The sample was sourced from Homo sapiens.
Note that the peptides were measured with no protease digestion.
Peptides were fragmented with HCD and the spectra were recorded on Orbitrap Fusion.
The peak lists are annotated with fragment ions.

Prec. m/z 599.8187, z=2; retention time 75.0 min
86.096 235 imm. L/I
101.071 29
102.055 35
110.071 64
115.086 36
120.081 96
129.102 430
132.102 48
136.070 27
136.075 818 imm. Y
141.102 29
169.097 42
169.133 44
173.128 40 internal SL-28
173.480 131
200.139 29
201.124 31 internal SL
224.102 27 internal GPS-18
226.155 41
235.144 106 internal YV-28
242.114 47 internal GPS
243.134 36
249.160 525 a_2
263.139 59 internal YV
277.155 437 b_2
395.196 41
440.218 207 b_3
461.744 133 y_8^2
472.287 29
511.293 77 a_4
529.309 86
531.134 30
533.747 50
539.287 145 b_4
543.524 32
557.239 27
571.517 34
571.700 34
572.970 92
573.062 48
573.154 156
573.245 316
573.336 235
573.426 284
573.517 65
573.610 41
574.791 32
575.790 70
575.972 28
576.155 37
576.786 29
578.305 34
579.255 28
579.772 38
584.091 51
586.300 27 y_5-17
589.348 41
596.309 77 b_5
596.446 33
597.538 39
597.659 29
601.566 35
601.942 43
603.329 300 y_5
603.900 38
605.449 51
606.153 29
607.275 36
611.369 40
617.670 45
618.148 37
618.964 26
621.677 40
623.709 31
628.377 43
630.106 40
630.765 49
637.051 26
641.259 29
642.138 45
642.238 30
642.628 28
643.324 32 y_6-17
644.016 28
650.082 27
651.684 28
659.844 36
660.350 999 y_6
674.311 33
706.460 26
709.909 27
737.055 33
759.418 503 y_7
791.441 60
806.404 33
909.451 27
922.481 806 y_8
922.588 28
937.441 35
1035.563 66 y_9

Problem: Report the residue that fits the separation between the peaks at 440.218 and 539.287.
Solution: For a gap of 99.069, the match is valine (V), with residue mass 99.068.

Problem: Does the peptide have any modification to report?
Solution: No modification to report.

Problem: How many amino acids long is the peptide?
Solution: Peptide length = 10 residues.

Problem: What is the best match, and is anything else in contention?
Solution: YLYVGPSLRM
Confidence: 99%

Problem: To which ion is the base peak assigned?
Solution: The signal at m/z 660.350 corresponds to y_6, namely the last 6 residues (GPSLRM), charge 1+.

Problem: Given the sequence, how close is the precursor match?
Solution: The error is +1.0 ppm relative to the theoretical m/z of 599.8181.

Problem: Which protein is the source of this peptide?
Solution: Cytoskeleton-associated protein 5 (CKAP5, Q14008), residues 783 to 792.

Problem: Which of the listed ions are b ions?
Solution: b2, b3, b4 and b5.